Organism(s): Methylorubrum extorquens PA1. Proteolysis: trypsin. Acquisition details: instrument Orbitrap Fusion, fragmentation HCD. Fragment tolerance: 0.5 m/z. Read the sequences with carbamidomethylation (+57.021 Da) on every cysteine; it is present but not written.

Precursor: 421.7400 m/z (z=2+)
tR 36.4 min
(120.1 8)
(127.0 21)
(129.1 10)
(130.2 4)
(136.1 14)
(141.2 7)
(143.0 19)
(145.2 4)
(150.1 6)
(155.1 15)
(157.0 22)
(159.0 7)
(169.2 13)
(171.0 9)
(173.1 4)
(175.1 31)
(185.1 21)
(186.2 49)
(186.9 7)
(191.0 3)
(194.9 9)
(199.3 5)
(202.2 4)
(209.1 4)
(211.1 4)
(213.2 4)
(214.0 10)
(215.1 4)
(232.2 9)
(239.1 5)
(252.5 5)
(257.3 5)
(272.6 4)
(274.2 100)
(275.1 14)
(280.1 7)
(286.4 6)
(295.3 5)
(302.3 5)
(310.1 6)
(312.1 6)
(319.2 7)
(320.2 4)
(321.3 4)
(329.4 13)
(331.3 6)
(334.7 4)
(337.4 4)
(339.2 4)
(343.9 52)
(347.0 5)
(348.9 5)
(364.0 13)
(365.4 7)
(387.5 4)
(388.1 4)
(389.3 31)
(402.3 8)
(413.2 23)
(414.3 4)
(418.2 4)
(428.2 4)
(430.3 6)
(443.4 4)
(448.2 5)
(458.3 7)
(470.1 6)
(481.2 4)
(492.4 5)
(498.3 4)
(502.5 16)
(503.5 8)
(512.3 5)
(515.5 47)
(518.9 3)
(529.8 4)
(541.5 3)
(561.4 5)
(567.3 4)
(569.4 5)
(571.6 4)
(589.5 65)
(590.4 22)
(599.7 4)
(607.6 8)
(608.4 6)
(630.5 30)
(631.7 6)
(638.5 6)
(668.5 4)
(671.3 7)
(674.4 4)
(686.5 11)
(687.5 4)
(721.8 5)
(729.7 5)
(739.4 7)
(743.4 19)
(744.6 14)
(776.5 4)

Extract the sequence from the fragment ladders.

Given a precursor m/z of 421.7400 and a charge of 2+, the neutral mass equals 841.465 Da.

y series | from C-terminus | start H2O + H+ (19.018):
y1 175.1: +156.1 = R
y2 274.2: +99.1 = V
y3 389.3: +115.1 = D
y4 502.5: +113.2 = L/I
y5 589.5: +87.0 = S
y6 686.5: +97.0 = P
y7 743.4: +56.9 = G
What is left from the last y ion to MH+: 99.1 = V

Starting from a proton (1.007), the b series reads from the N-terminus:
b 157.0: +156.0 = a gap that could be R, or G + V
b 569.4: +412.4 = an open gap
From the end of the b ladder to the whole peptide (MH+, less water): 255.1 = a gap that could be R + V

The spectrum matches VGPSIDVR, whose calculated mass is 841.466 Da. The masses do not tell L from I, so that choice is not read from the ladders.

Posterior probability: 99%
Fragment annotation:
  274.2 y(2)+
  589.5 y(5)+
  343.9 y(6)++
  389.3 y(3)+
  175.1 y(1)+
  590.4 y(5)+ 13C
  157.0 b(2)+
  743.4 y(7)+
  502.5 y(4)+
  686.5 y(6)+
  129.1 a(2)+
  569.4 b(6)+
  687.5 y(6)+ 13C